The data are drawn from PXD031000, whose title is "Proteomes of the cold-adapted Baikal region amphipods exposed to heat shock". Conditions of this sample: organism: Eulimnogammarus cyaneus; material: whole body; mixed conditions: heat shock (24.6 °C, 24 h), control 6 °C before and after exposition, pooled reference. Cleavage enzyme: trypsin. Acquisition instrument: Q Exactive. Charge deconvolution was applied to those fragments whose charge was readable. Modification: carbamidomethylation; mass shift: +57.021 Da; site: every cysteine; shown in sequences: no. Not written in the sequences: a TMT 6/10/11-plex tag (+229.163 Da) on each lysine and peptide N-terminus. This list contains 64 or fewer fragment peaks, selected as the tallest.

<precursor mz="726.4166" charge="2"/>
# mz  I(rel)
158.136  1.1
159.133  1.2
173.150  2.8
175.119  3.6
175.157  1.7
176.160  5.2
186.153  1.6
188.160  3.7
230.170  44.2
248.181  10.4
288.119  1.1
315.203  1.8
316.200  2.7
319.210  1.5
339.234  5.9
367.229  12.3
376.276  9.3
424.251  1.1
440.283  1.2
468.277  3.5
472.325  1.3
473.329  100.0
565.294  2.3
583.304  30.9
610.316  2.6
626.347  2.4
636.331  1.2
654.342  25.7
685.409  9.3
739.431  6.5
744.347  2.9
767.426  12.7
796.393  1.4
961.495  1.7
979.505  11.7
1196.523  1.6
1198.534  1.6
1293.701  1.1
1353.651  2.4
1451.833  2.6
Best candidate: HTDAIPDPK
P(correct): 0.99
Alternatives: nothing close
PTMs: only the fixed ones
Monoisotopic mass: 1450.8186 Da
Error: +0.1 ppm
Intensity explained: 84%
Order not fixed by the main ion series: P6-D7
Fragment matches:
cleaved tag: 230.170
internal TDA: 288.119
a1: 339.234
b1: 367.229
y1: 376.276
a2: 440.283
b2: 468.277
y2: 473.329
b3-18: 565.294
b3: 583.304
a4: 626.347
b4-18: 636.331
b4: 654.342
y4: 685.409
a5: 739.431
b5: 767.426
b7-18: 961.495
b7: 979.505
p: 1451.833